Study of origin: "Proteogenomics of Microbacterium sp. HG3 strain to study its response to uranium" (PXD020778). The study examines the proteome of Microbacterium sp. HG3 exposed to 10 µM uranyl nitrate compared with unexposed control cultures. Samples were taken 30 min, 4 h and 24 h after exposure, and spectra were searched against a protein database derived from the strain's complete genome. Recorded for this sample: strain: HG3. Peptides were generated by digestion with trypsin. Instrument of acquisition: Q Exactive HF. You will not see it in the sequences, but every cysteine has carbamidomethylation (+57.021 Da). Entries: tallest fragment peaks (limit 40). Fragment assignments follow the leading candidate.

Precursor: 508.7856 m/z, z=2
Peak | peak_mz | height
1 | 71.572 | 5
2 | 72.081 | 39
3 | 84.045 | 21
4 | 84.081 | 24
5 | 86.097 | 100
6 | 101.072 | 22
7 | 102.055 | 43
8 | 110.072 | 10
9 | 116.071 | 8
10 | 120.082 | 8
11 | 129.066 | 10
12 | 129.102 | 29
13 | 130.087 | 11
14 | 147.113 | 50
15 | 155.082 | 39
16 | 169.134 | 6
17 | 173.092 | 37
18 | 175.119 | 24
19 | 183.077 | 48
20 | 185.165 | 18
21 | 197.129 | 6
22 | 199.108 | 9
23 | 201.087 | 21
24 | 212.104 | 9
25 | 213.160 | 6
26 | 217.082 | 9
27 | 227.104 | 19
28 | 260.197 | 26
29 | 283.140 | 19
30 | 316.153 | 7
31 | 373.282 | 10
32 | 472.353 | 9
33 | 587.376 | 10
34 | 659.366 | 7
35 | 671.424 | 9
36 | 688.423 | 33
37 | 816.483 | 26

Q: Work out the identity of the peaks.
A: 147.113 is y1; 260.197 is y2; 373.282 is y3; 472.353 is y4; 587.376 is y5; 688.423 is y6; 816.483 is y8; 201.087 is b2; 129.102 is y1-H2O; 130.087 is y1-NH3; 183.077 is b2-H2O; 102.055 is a1; 173.092 is a2; 101.072 is AG-CO internal; 129.066 is AG internal; 185.165 is VL-CO internal; 213.160 is VL internal; 217.082 is TD internal; 316.153 is TDV internal; 72.081 is Imm-V; 84.045 is Imm-E-H2O; 84.081 is Imm-K-NH3; 86.097 is Imm-L/I

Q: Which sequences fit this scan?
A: EAGATDVLLK (0.99)

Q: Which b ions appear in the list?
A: b2.

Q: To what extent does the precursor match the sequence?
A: From the calculated m/z, 508.7848, an error of +1.6 ppm follows.

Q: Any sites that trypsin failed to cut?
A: No.

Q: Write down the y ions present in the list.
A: y1, y2, y3, y4, y5, y6 and y8.